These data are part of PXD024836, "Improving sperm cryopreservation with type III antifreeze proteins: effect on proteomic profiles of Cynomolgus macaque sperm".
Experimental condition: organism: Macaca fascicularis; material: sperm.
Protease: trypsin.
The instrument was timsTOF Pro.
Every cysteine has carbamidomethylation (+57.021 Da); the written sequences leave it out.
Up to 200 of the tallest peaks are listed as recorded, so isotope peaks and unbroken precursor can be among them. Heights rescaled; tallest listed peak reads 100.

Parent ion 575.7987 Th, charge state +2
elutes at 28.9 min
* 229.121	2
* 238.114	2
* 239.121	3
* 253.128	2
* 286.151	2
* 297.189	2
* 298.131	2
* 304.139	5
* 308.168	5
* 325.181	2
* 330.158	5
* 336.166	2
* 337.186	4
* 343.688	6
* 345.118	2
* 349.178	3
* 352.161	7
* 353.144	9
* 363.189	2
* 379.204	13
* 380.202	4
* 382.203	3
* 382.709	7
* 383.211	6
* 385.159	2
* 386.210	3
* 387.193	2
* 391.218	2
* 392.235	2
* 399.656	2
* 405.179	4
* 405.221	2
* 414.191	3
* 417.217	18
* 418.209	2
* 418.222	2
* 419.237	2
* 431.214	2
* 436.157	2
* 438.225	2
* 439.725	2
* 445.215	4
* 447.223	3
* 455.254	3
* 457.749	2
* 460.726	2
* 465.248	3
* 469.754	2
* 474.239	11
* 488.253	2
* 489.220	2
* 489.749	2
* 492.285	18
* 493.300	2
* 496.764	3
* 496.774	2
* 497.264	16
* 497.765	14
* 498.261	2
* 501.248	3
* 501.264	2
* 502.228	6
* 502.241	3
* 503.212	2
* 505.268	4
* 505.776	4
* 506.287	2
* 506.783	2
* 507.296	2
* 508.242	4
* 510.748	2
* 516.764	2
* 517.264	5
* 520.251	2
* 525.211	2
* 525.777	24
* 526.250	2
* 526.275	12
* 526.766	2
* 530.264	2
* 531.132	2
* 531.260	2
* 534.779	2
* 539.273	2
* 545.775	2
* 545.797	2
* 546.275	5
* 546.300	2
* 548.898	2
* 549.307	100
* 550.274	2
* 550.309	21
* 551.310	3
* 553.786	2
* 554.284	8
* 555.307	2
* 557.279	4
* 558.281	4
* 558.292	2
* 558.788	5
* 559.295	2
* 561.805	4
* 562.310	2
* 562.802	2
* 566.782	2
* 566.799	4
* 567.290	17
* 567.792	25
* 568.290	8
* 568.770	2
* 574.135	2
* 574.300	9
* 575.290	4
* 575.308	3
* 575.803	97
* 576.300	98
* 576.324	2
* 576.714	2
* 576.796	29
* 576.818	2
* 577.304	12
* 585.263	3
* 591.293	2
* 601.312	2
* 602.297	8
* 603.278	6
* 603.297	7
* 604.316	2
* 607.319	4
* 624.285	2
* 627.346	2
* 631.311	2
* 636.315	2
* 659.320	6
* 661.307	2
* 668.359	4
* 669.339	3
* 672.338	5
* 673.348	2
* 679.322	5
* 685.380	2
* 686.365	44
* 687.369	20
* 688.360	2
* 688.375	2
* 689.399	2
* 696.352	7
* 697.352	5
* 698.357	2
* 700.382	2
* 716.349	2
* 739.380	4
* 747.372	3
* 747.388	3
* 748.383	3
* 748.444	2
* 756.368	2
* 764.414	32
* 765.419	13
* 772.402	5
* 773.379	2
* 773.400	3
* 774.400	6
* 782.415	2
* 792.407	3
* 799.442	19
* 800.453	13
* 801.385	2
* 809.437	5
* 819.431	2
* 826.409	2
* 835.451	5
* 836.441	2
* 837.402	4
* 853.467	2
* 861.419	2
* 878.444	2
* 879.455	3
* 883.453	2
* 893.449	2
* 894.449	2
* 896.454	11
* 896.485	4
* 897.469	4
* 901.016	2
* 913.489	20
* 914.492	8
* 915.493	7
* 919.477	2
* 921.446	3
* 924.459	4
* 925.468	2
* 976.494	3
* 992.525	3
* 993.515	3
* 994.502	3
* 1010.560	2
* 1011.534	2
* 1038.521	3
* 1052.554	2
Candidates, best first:
- T[Dehydrated]GPNLHGLFGR | 0.90
PTMs: dehydration on T1
Molecular formula: C52H79N17O13
Theoretical neutral mass: 1149.6043 Da
Intensity explained: 54%
Bonds covered: 9 of 10
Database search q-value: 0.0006
Stretches of unproven order: T1-G2
Explained peaks: [(379.20, "y3"), (492.29, "y4"), (549.31, "y5"), (686.37, "y6"), (343.69, "y6^2"), (799.44, "y7"), (913.49, "y8"), (1010.56, "y9"), (505.78, "y9^2"), (238.11, "b3"), (352.16, "b4"), (465.25, "b5"), (602.30, "b6"), (659.32, "b7"), (330.16, "b7^2"), (772.40, "b8"), (919.48, "b9"), (976.49, "b10"), (669.34, "y6-NH3"), (782.42, "y7-NH3"), (896.45, "y8-NH3"), (993.52, "y9-NH3"), (497.26, "y9-NH3^2"), (525.78, "y10-NH3^2"), (447.22, "b5-H2O"), (585.26, "b6-NH3"), (574.30, "a6"), (566.80, "precursor-H2O^2"), (567.29, "precursor-NH3^2"), (575.80, "precursor^2"), (308.17, "int(LHG)"), (325.18, "int(PNL)"), (382.20, "int(GPNL)"), (497.77, "y9-NH3^2 isotope"), (498.26, "y9-NH3^2 2nd isotope"), (526.28, "y10-NH3^2 isotope"), (550.31, "y5 isotope"), (551.31, "y5 2nd isotope"), (575.31, "a6 isotope"), (576.30, "precursor^2 isotope"), (687.37, "y6 isotope"), (688.38, "y6 2nd isotope"), (773.40, "b8 isotope"), (914.49, "y8 isotope"), (915.49, "y8 2nd isotope")]